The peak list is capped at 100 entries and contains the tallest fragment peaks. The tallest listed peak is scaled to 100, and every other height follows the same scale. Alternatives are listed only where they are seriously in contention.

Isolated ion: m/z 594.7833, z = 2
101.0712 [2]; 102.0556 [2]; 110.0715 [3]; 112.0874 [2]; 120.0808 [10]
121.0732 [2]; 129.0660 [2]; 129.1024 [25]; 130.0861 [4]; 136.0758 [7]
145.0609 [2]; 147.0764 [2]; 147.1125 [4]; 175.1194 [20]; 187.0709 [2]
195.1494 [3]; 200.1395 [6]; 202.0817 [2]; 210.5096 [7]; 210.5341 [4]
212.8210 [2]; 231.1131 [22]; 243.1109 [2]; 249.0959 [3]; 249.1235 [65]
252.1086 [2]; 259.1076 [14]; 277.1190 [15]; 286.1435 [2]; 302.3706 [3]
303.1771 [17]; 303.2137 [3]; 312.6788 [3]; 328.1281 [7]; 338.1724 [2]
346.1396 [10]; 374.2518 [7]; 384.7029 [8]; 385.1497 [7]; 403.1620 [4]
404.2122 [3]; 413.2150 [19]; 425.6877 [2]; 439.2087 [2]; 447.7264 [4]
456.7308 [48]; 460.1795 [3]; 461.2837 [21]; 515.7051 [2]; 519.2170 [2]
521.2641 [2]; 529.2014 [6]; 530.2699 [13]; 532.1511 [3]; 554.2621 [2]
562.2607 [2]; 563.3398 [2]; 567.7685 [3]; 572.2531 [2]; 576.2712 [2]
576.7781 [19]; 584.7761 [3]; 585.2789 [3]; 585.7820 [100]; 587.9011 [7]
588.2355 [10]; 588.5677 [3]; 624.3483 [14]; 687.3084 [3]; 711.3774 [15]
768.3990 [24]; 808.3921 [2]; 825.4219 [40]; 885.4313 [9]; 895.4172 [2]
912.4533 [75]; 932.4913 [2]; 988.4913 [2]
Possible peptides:
- EFSGGSYSAKR - 99%
Modifications: none
Formula: C51H77N15O18
Theoretical neutral mass: 1187.5571 Da
Mass error: -4.2 ppm
Protein match: Serine/threonine-protein kinase MRCK alpha (CDC42BPA, Q5VT25)
Location: 1649-1659
Species: Homo sapiens
Precursor neutral mass: 1187.552 Da
Order not fixed by the main ion series: none
Annotated peaks:
m/z 102.06: a1
m/z 112.09: R-NH3 immonium
m/z 120.08: F immonium
m/z 136.08: Y immonium
m/z 145.06: SG internal
m/z 175.12: y1
m/z 200.14: AK internal
m/z 202.08: SGG internal
m/z 249.12: a2
m/z 259.11: b2-H2O
m/z 277.12: b2
m/z 303.21: y2
m/z 312.68: y5^2
m/z 346.14: b3-H2O
m/z 374.25: y3
m/z 384.70: y7^2
m/z 403.16: b4-H2O
m/z 404.21: y8-H2O^2
m/z 413.22: y8^2
m/z 447.73: y9-H2O^2
m/z 456.73: y9^2
m/z 460.18: b5-H2O
m/z 461.28: y4
m/z 521.26: y10-H2O^2
m/z 530.27: y10^2
m/z 585.78: prec-H2O^2
m/z 624.35: y5
m/z 711.38: y6
m/z 768.40: y7
m/z 808.39: y8-NH3
m/z 825.42: y8
m/z 912.45: y9

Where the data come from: This sample is of Homo sapiens origin. Sample details: material: cultured breast cancer cells. Digestion was done with trypsin. Spectra were acquired by HCD fragmentation.